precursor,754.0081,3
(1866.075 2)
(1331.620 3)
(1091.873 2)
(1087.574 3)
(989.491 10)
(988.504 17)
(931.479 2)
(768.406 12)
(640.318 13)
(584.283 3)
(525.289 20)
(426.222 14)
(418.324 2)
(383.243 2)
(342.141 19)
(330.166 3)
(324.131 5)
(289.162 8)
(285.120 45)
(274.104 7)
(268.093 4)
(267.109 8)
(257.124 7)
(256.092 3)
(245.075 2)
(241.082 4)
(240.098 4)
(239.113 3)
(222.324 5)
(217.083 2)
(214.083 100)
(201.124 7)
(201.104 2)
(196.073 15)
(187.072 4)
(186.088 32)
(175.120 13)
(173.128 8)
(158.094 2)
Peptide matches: {"(+27.99)-NAAGESLEEEDVGYKDVHNR": "85%"}
Molecular formula: C93H142N28O38 | Monoisotopic mass: 2259.0040 Da | Bond coverage: 13 of 19 | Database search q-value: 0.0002 | Protein: OPT oligopeptide transporter (SMACR_03063, A0A8S8ZU29) | Organism: Sordaria macrospora
Annotated peaks: {"214.083": "b2", "285.120": "b3", "186.088": "a2", "525.289": "y4", "342.141": "b4", "988.504": "y8", "196.073": "b2-H2O", "426.222": "y3", "175.120": "y1", "640.318": "y5", "768.406": "y6", "267.109": "b3-H2O", "289.162": "y2", "173.128": "internal SL-CO", "257.124": "a3", "274.104": "internal GES", "201.124": "internal SL", "324.131": "b4-H2O", "268.093": "b3-NH3", "187.072": "internal GE", "330.166": "internal ESL", "1331.620": "y11", "1087.574": "y9", "256.092": "internal GES-H2O", "217.083": "internal ES", "931.479": "y7", "158.094": "y1-NH3", "245.075": "internal ED"}

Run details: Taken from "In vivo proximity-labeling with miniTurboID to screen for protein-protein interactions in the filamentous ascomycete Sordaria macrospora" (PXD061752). Derived from Sordaria macrospora. Conditions of this sample: material: mycelium, biotin affinity-enriched proteins; medium: Biomalt maize medium. The peptides come from proteins digested with trypsin. The measurements were made on Q Exactive HF. Fragment m/z values are singly charged equivalents where a charge could be assigned, and as recorded otherwise.